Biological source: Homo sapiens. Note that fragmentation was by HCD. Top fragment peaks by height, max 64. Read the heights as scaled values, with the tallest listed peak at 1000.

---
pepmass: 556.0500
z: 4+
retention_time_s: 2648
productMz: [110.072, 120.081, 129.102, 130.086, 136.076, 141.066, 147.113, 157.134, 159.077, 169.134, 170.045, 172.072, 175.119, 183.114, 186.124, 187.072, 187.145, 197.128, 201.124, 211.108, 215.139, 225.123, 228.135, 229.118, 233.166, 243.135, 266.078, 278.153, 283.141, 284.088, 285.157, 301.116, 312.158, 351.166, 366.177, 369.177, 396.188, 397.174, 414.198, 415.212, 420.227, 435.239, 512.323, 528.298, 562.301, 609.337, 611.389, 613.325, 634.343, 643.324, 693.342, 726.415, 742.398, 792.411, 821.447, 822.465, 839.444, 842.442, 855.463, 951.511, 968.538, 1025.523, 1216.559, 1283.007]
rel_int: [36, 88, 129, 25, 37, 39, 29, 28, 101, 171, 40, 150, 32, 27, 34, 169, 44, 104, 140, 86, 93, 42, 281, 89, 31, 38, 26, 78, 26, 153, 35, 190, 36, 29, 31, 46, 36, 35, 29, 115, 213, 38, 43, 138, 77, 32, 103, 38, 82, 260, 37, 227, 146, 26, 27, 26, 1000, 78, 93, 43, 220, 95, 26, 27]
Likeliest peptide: REKVVDIELNGEPVDLHMK [probable]
Monoisotopic mass: 2220.1573 Da
Precursor error: +6.1 ppm
Backbone bonds with an ion: 7 of 18
Protein match: Phosphatidate phosphatase LPIN3 (LPIN3, Q9BQK8)
Residues: 61-79
Organism: Homo sapiens
Measured neutral mass: 2220.171 Da
Order taken from the database: R1-E12
Fragment ions:
110.072: immonium H
129.102: y1-H2O
130.086: y1-NH3
147.113: y1
278.153: y2
285.157: internal LNG
301.116: internal NGE
312.158: internal PVD
366.177: internal DLH
414.198: internal ELNG
415.212: y3
420.227: y7++
528.298: y4
562.301: internal PVDLH
643.324: y5
693.342: internal PVDLHM
742.398: y6
839.444: y7